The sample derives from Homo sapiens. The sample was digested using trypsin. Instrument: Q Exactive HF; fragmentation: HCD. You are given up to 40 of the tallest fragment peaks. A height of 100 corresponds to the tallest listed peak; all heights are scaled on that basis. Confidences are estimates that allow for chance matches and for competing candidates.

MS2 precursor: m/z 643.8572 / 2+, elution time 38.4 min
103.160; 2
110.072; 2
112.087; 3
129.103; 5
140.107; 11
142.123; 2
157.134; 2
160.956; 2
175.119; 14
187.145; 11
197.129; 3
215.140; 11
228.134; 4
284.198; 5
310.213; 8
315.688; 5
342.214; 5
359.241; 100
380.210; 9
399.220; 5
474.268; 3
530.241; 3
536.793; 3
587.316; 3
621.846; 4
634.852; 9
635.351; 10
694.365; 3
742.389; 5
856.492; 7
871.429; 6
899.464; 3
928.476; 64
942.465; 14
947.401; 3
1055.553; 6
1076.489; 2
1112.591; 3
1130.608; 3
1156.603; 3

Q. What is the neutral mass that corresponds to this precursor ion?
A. 1285.700 Da, which is the difference m/z − 1.00728 multiplied by 2.

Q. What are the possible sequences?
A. LTIAEERDK[+56.0262]R
Match probability: 90%

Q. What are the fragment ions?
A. 112.087: R-NH3 immonium, 175.119: y1, 187.145: a2, 197.129: b2-H2O, 215.140: b2, 310.213: b3-H2O, 342.214: y2-NH3, 359.241: y2, 380.210: y5²⁺, 474.268: y3, 536.793: y8²⁺, 587.316: y9²⁺, 634.852: parent-H2O²⁺, 635.351: parent-NH3²⁺, 742.389: y5-NH3, 871.429: y6-NH3, 928.476: b8, 942.465: y7-NH3, 1055.553: y8-NH3, 1112.591: b9, 1156.603: y9-NH3

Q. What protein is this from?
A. Small ribosomal subunit protein eS4, X isoform (RPS4X, P62701), residues 246 to 255 (shared; other genes: 1).

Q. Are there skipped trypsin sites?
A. 1, located after R7.

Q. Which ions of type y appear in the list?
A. y1, y2, y3, y5, y8 and y9.